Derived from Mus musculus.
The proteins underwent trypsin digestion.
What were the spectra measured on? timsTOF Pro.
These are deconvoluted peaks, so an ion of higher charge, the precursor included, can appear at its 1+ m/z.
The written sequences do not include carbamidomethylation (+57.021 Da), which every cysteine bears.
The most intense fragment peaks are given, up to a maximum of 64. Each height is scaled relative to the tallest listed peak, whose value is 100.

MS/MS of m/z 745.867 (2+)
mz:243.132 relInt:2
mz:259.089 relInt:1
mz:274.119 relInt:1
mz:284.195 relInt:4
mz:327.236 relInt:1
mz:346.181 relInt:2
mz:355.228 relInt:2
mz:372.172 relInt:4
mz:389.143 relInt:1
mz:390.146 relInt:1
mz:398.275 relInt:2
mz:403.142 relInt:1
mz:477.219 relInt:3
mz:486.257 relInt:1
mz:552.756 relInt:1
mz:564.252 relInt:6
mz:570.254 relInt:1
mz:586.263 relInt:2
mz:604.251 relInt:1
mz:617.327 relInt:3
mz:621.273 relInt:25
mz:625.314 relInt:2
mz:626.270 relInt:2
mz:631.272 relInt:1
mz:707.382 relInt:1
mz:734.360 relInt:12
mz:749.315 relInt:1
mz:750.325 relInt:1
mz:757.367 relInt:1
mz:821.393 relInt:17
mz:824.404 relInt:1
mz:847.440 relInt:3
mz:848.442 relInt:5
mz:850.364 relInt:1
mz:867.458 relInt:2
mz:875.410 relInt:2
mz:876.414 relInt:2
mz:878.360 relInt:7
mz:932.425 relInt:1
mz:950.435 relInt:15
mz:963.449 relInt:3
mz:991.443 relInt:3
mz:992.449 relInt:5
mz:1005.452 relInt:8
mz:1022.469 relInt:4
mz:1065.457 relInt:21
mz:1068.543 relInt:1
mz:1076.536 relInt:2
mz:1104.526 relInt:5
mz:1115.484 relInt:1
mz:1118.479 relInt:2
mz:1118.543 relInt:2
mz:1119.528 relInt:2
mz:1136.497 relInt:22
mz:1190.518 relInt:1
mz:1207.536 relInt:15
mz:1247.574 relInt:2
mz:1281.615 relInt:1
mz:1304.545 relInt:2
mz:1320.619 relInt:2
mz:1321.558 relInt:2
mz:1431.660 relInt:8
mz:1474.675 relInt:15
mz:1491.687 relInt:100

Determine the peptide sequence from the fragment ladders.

Precursor (2+) at m/z 745.867: neutral mass 1489.719 Da.

Reading the y ions from the C-terminus, with water plus a proton (19.018) as the start:
y? 346.181: +327.163 = an unresolved gap
y? 477.219: +131.038 = M
y? 564.252: +87.033 = S
y? 621.273: +57.021 = G
y? 734.360: +113.087 = L/I
y? 821.393: +87.033 = S
y? 950.435: +129.042 = E
y? 1065.457: +115.022 = D
y? 1136.497: +71.040 = A
y? 1207.536: +71.039 = A
y? 1320.619: +113.083 = L/I
MH+ minus the last y ion: 170.11 = maybe A + V, or G + L/I; order not shown

b ions, from the N-terminus, starting at a proton (1.007):
b? 284.195: +283.188 = an unresolved gap
b? 355.228: +71.033 = A
b? 757.367: +402.139 = an unresolved gap

Result: [170.11 Da]LAADESLGSM[327.163 Da], incomplete where a mass is shown. L is written for L/I.

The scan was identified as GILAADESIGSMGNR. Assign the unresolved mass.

170.11: GI, 170.106 by calculation
327.163: GNR, 327.166 by calculation
The whole peptide comes to 1489.719 Da, against 1489.719 measured.

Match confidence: 99%
Identified fragments: 346.181: y3, 477.219: y4, 564.252: y5, 621.273: y6, 734.360: y7, 821.393: y8, 950.435: y9, 1065.457: y10, 1136.497: y11, 1207.536: y12, 1320.619: y13, 284.195: b3, 355.228: b4, 757.367: b8, 604.251: y6-NH3, 932.425: y9-H2O, 1118.479: y11-H2O, 1190.518: y12-NH3, 327.236: a4, 403.142: internal-ADES